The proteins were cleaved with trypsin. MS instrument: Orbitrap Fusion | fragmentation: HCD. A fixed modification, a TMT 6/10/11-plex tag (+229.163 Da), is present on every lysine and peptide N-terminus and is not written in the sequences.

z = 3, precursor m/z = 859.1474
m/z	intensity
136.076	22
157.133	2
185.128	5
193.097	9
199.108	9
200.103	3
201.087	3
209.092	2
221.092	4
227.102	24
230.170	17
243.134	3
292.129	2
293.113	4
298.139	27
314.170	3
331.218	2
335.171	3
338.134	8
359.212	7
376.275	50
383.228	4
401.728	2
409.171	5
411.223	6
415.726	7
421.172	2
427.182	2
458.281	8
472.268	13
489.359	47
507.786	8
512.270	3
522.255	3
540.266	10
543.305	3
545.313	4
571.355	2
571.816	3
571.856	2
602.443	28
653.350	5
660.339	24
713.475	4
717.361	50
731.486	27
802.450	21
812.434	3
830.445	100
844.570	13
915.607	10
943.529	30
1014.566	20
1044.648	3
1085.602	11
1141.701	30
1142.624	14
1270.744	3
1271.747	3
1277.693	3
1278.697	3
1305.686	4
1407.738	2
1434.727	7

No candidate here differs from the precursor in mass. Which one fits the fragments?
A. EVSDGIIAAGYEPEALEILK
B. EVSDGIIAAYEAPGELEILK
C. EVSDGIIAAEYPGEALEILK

A

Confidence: near certain
Fragment matches: 136.076 Imm-Y; 157.133 int(IA-CO); 185.128 int(IA); 193.097 int(GY-CO); 199.108 int(EP-CO); 200.103 int(AAG); 201.087 int(EA); 209.092 int(EP-H2O); 221.092 int(GY); 227.102 int(EP); 230.170 cleaved tag; 243.134 int(LE); 292.129 int(AGY); 293.113 int(YE); 298.139 int(PEA); 314.170 int(EAL); 331.218 a1; 359.212 b1; 376.275 y1; 411.223 int(PEAL); 421.172 int(AGYE); 427.182 int(EPEA); 458.281 b2; 489.359 y2; 540.266 int(PEALE); 545.313 b3; 571.355 y8^2; 571.856 y8^2 iso1; 602.443 y3; 653.350 int(PEALEI); 660.339 b4; 713.475 y4-H2O; 717.361 b5; 731.486 y4; 802.450 a6; 812.434 b6-H2O; 830.445 b6; 844.570 y5; 915.607 y6; 943.529 b7; 1014.566 b8; 1044.648 y7; 1085.602 b9; 1141.701 y8; 1142.624 b10; 1270.744 y9; 1271.747 y9 iso1; 1277.693 a11; 1278.697 a11 iso1; 1305.686 b11; 1434.727 b12